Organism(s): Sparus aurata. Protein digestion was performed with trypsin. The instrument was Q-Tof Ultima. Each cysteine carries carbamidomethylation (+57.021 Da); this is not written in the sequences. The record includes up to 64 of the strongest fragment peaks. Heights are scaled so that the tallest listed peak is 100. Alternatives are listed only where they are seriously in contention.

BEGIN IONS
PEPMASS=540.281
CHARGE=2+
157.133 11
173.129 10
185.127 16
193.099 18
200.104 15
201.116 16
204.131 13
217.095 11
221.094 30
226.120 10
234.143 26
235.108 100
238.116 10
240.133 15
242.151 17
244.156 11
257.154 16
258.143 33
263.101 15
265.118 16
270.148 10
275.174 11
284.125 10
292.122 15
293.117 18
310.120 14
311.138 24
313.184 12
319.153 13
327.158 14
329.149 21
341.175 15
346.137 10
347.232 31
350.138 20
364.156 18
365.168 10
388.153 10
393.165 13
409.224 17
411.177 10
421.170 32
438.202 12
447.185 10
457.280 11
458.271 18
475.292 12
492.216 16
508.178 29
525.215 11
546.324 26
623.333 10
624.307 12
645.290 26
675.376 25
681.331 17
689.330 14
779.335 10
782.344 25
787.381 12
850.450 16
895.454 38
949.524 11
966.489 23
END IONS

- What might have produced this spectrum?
  IAGYEAQLSK, 99%

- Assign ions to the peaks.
  895.454 -> y8+ | 421.170 -> internal-AGYE | 347.232 -> y3+ | 546.324 -> y5+ | 234.143 -> y2+ | 675.376 -> y6+ | 311.138 -> internal-EAQ-H2O | 966.489 -> y9+ | 329.149 -> internal-EAQ | 350.138 -> internal-GYE | 458.271 -> y4-NH3+ | 364.156 -> internal-YEA | 242.151 -> b3+ | 492.216 -> internal-YEAQ | 185.127 -> b2+ | 475.292 -> y4+ | 313.184 -> internal-AQL | 457.280 -> y4-H2O+ | 157.133 -> a2+ | 346.137 -> internal-YEA-H2O

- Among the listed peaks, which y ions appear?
  y2, y3, y4, y5, y6, y8 and y9.